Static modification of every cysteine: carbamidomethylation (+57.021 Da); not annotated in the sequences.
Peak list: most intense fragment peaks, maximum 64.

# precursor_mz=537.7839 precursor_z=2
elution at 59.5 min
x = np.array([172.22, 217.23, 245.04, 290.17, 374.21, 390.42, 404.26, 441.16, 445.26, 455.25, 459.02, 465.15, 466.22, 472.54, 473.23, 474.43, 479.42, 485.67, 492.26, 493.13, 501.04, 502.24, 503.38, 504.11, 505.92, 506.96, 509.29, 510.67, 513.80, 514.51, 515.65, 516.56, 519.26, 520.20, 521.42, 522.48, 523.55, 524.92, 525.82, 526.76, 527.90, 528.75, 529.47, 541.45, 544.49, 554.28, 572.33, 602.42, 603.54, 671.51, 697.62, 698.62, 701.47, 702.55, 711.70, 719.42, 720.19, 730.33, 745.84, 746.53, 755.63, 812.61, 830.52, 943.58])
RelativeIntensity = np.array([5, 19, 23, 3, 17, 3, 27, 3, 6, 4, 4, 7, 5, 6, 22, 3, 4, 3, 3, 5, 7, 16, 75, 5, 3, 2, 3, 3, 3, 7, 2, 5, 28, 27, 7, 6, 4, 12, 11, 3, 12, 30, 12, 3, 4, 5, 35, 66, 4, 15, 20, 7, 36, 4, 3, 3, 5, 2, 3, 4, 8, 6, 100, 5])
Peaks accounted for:
290.17  y2 +DR
404.26  y3 +N
503.38  y4 +V
602.42  y5 +V
701.47  y6 +V
830.52  y7 +E
943.58  y8 +I
245.04  b2 +MI
374.21  b3 +E
473.23  b4 +V
572.33  b5 +V
671.51  b6 +V
455.25  b4-H2O
554.28  b5-H2O
217.23  a2
528.75  p-H2O^2
603.54  y5 iso1
702.55  y6 iso1
Matches:
1. MIEVVVNDR	near certain, 99%
Chemical formula: C45H79N13O15S | Backbone bonds with an ion: 7 of 8 | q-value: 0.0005 | Taxon: Saccharomyces cerevisiae | Observed mass: 1073.553 Da | Residues whose order the peaks leave open: D8-R9

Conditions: Origin (species): Saccharomyces cerevisiae. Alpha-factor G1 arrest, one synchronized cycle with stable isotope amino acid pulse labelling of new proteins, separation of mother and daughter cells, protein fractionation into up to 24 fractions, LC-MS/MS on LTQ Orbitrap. Conditions of this sample: material: mother cells; treatment: alpha-factor synchronization; time: one cell cycle after G1 release; fraction: fraction 4. Digest: trypsin. Mass spectrometer: LTQ Orbitrap. The fragment scans are low resolution (about ±0.5 m/z).